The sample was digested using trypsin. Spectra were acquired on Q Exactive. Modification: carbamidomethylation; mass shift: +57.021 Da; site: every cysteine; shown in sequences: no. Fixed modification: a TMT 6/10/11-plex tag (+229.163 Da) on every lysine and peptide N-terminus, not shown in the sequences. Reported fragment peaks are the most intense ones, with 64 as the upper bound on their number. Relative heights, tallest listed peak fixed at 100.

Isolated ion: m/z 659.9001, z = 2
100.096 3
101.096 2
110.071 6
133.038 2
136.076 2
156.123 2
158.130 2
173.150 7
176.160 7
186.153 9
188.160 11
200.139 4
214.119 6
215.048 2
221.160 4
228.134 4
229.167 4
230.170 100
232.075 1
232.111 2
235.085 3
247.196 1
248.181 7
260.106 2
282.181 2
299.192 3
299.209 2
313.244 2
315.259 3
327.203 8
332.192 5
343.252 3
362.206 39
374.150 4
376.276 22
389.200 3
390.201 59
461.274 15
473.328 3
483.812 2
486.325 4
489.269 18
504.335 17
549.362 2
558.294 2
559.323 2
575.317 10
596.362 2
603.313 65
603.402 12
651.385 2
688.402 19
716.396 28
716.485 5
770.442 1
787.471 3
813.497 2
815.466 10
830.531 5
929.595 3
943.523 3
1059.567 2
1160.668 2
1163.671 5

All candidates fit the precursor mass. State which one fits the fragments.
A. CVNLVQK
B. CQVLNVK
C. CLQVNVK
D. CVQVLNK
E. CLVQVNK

Chosen: A (CVNLVQK). Matched b and y ions: 12 for A, 4 for B, 4 for C, 8 for D and 4 for E.

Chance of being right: 0.99
Matched peaks: y1 at 376.276 | y2 at 504.335 | y3 at 603.402 | y4 at 716.485 | y5 at 830.531 | y6 at 929.595 | b1 at 390.201 | b2 at 489.269 | b3 at 603.313 | b4 at 716.396 | b5 at 815.466 | b6 at 943.523 | y2-H2O at 486.325 | y5-NH3 at 813.497 | a1 at 362.206 | a2 at 461.274 | a3 at 575.317 | a4 at 688.402 | a5 at 787.471 | precursor-NH3++ at 651.385 | internal NL-CO at 200.139 | internal VN at 214.119 | internal NL at 228.134 | internal VNL at 327.203 | tag ion at 230.170